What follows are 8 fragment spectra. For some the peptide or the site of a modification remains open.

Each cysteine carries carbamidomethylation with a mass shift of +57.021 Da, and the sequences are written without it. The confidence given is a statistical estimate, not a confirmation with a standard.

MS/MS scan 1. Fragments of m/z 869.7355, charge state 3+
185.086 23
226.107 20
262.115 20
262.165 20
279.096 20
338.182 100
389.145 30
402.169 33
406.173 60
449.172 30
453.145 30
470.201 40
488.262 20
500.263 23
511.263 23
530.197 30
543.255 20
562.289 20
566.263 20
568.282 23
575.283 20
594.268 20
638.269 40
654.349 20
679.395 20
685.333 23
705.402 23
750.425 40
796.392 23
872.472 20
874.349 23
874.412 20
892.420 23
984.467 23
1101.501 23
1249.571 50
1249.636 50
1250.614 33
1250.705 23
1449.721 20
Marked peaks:
- y2, 338.182
- b3, 406.173
- y11, 1249.636
- y6, 750.425
- b3-NH3, 389.145
- y10-NH3 2+, 568.282
- y19 2+, 1101.501
Likeliest peptide: NYQFFIGENMNPDGMVALLDYR [60%]

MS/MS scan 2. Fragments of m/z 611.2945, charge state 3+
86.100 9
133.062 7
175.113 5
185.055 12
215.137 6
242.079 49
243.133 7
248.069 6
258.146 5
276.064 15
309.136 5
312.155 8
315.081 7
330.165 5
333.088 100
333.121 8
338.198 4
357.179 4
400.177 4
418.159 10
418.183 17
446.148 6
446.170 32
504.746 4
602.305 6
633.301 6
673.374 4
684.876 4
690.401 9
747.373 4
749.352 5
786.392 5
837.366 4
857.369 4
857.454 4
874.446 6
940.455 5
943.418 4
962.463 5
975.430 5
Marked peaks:
- b3-H2O, 312.155
- b2, 243.133
- y5, 633.301
- a2, 215.137
- y7, 874.446
- y2-H2O, 258.146
- b3, 330.165
Likeliest peptide: LESVSEDPTQLEEVEK [90%]
Calculated mass: 1830.8735 Da; Intensity explained: 11%; Protein match: N-terminal kinase-like protein (SCYL1, Q96KG9)

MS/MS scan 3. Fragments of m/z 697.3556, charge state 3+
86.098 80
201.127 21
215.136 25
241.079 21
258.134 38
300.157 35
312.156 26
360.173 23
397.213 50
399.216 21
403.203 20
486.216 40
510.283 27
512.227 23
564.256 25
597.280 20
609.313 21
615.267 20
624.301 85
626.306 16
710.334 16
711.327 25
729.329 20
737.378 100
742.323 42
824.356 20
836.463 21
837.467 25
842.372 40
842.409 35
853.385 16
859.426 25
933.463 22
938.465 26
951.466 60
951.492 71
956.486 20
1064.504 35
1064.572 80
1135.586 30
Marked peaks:
- y6, 737.378
- y5, 624.301
- L/I immonium, 86.098
- y9, 1064.572
- y8, 951.466
- AID internal, 300.157
- y10, 1135.586
- b8-NH3, 938.465
- a2, 215.136
- b6-NH3, 711.327
- y8-H2O, 933.463
- y7, 836.463
- b5, 615.267
- b6-H2O, 710.334
Likeliest peptide: ELEENLNIAIDVIDAYQK [90%]
Calculated mass: 2089.0579 Da; Intensity explained: 46%; Protein match: Ataxin-10 (ATXN10, Q9UBB4)

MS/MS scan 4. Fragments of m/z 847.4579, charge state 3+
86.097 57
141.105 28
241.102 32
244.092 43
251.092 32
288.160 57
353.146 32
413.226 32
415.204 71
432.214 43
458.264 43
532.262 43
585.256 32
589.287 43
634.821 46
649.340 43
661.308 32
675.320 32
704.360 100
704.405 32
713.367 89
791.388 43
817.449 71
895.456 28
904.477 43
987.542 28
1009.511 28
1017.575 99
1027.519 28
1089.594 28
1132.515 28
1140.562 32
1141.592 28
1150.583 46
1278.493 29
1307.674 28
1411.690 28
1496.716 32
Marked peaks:
- y6, 704.360
- y9, 1017.575
- y7, 817.449
- L/I immonium, 86.097
- b3, 288.160
- b5, 458.264
- y8, 904.477
- b10-H2O, 895.456
Likeliest peptide: SLSLGPSAAEINQAALLSIPGFVER [90%]
Calculated mass: 2539.3646 Da; Intensity explained: 31%; Protein match: Short transient receptor potential channel 4-associated protein (TRPC4AP, Q8TEL6)

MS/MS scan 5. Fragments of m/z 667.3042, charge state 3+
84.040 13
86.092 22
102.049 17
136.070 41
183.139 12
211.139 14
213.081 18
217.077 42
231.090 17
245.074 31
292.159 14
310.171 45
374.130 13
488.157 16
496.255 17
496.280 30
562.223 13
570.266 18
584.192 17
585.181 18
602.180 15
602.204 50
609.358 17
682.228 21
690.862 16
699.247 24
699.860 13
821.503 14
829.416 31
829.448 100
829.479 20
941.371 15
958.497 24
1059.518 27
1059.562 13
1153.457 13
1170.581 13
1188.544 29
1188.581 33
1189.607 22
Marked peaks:
- y7, 829.448
- b5, 602.204
- y2, 310.171
- y10, 1188.581
- b2, 245.074
- y4, 496.280
- y9, 1059.518
- b6, 699.247
- y8, 958.497
- b6-NH3, 682.228
- b5-NH3, 585.181
- b5-H2O, 584.192
- y5, 609.358
- y12-H2O 2+, 690.862
- b4, 488.157
- b8, 941.371
- b10-H2O, 1153.457
- y12 2+, 699.860
- y10-H2O, 1170.581
Likeliest peptide: DEENNPLETEYGLSVYK [99%]
Calculated mass: 1998.9058 Da; Intensity explained: 56%; Protein match: DNA replication licensing factor MCM3 (MCM3, P25205)

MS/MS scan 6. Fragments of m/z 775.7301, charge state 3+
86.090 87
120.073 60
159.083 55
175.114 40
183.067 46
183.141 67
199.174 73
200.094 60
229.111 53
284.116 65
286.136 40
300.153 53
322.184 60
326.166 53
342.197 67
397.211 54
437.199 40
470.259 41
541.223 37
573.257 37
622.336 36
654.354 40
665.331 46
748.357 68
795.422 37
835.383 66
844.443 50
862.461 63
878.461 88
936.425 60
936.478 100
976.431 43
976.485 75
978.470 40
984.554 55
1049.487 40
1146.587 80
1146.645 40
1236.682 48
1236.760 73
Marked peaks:
- y10, 1146.587
- y6, 748.357
- y7, 835.383
- y8, 936.425
- y2, 322.184
- y1, 175.114
- b3, 286.136
- b10-NH3, 1049.487
Likeliest peptide: STPVPEVVQELPLTSPVDDFR [90%]
Calculated mass: 2324.1900 Da; Intensity explained: 20%; Protein match: Occludin (OCLN, Q16625)

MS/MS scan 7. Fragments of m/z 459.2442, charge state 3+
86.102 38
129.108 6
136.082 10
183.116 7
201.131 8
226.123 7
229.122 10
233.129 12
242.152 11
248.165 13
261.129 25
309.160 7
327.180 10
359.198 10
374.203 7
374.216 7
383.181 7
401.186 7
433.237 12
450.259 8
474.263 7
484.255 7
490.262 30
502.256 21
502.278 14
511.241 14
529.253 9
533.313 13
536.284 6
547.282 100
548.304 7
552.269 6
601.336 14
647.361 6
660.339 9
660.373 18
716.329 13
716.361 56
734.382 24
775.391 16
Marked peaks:
- y6, 547.282
- b6, 716.361
- y5, 490.262
- y7, 660.373
- y8, 775.391
- b5, 601.336
- y2, 248.165
- y4, 433.237
- a2, 233.129
- IQ internal, 242.152
- y3-NH3, 359.198
- b3, 374.203
- b4-H2O, 484.255
Likeliest peptide: PYIQVDIGGGQTK [90%]
Calculated mass: 1374.7143 Da; Intensity explained: 50%

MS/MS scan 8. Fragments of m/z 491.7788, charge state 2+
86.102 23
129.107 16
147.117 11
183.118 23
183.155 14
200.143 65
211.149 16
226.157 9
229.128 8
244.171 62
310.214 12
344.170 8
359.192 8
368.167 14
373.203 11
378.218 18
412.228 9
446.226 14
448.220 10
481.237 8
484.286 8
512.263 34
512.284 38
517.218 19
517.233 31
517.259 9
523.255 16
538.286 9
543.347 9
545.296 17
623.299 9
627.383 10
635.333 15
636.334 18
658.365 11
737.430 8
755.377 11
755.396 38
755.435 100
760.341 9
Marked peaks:
- y7, 755.435
- a2, 200.143
- y7 2+, 378.218
- b6-NH3, 635.333
- y6, 658.365
- y5, 543.347
- y2-H2O, 226.157
- y7-H2O, 737.430
Likeliest peptide: LNPDVLSPK [90%]
Calculated mass: 981.5495 Da; Intensity explained: 30%; Protein match: Cytochrome P450 11B2, mitochondrial (CYP11B2, P19099)

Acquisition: Derived from Homo sapiens. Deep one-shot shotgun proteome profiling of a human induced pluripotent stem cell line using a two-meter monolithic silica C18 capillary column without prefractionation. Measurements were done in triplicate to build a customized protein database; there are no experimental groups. The protease used was trypsin. Instrument for these spectra: TripleTOF 5600.